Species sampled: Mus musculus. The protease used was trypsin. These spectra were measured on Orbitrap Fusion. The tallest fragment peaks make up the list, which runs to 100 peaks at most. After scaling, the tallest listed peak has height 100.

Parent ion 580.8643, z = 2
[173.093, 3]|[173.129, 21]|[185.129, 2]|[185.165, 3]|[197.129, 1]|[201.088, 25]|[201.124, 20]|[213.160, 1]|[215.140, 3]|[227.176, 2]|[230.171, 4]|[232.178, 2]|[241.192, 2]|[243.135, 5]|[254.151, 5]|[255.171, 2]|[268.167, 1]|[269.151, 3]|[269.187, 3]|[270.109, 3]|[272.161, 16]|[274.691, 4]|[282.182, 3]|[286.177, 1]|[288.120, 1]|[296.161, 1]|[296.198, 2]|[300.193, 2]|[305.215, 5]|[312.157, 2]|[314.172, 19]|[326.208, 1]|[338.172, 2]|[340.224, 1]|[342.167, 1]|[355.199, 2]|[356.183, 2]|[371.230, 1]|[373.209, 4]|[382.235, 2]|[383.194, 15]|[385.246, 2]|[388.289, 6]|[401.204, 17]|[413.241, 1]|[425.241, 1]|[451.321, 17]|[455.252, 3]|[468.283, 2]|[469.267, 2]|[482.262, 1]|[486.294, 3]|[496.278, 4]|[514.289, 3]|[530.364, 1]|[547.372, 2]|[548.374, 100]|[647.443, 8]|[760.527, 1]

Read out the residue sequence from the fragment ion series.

Precursor neutral mass is 1159.714 Da (m/z 580.8643, charge state 2+).

y ladder as read from the C-terminus, with water plus a proton (19.018) as the base:
y1 451.321: +432.303 = K(+304.21)
y2 548.374: +97.053 = P
y3 647.443: +99.069 = V
y4 760.527: +113.084 = L/I
Interval from the last y ion to the full peptide (MH+): 400.19 = an unresolved gap

b ions in order from the N-terminus, measured from a proton (1.007):
b2 201.124: +200.117 = a gap that may be L/I + S, or T + V (this step gives no order)
b3 272.161: +71.037 = A
b4 401.204: +129.043 = E
b5 514.289: +113.085 = L/I
Between the last b ion and the whole peptide (MH+ - H2O): 628.42 = an unresolved gap

Together the steps give <200.117>AELVPK[+304.2071], with each open stretch written as its mass. L = Leu or Ile.

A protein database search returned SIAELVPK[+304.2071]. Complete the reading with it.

200.117 Da is SI, whose residues add up to 200.116.
Total: 1159.714 Da calculated, 1159.714 Da from the precursor.

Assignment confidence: confident
Explained peaks: 548.374 [y2] | 201.088 [internal AE] | 173.129 [a2] | 201.124 [b2] | 314.172 [internal IAE] | 451.321 [y1] | 401.204 [b4] | 272.161 [b3] | 383.194 [b4-H2O] | 647.443 [y3] | 254.151 [b3-H2O] | 243.135 [internal EL] | 305.215 [cleaved tag] | 373.209 [a4] | 496.278 [b5-H2O] | 173.093 [internal AE-CO] | 215.140 [internal EL-CO] | 185.165 [internal LV-CO] | 486.294 [a5] | 514.289 [b5] | 185.129 [internal IA] | 296.161 [internal IAE-H2O] | 213.160 [internal LV] | 197.129 [internal VP] | 530.364 [y2-H2O] | 413.241 [internal AELV] | 760.527 [y4]